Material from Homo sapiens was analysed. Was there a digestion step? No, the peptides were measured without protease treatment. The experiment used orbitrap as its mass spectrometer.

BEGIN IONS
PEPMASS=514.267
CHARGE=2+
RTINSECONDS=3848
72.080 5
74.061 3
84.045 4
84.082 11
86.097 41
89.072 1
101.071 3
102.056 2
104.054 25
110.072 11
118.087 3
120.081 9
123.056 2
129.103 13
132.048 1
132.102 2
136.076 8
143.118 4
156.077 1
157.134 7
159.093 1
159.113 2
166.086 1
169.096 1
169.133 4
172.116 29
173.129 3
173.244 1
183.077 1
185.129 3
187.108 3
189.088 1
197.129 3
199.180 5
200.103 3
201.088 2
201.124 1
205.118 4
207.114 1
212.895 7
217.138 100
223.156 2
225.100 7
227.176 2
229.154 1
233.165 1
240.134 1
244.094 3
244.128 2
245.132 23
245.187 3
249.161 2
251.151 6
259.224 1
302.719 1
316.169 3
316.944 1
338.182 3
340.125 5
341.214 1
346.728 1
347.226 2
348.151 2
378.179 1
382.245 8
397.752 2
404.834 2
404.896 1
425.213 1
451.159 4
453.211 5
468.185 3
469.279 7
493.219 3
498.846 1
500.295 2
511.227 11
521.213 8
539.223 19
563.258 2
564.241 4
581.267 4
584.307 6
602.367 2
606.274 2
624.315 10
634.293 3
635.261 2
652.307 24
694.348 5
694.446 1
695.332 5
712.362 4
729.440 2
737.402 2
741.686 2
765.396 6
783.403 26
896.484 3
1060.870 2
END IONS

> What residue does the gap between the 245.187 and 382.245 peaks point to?
They sit 137.058 apart, and that matches histidine (H) (residue mass 137.059).

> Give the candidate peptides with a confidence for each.
MLAQDSHLL
Match probability: 99%

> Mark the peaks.
132.102 -> y1+; 245.187 -> y2+; 382.245 -> y3+; 469.279 -> y4+; 584.307 -> y5+; 712.362 -> y6+; 783.403 -> y7+; 896.484 -> y8+; 245.132 -> b2+; 316.169 -> b3+; 227.176 -> y2-H2O+; 694.348 -> y6-H2O+; 695.332 -> y6-NH3+; 765.396 -> y7-H2O+; 217.138 -> a2+; 157.134 -> internal LA-CO; 185.129 -> internal LA; 200.103 -> internal AQ; 223.156 -> internal HL-CO; 225.100 -> internal SH; 244.094 -> internal QD; 251.151 -> internal HL; 338.182 -> internal SHL; 340.125 -> internal DSH; 453.211 -> internal DSHL; 468.185 -> internal QDSH; 84.045 -> imm Q-NH3; 86.097 -> imm L/I; 101.071 -> imm Q; 104.054 -> imm M; 110.072 -> imm H

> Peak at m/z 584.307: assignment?
The ion y5+ gives the peak at m/z 584.307; it corresponds to the last 5 residues (DSHLL), charge 1+.

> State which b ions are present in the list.
b2 and b3.

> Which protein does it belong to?
TOX high mobility group box family member 2 (TOX2, Q96NM4), residues 132 to 140.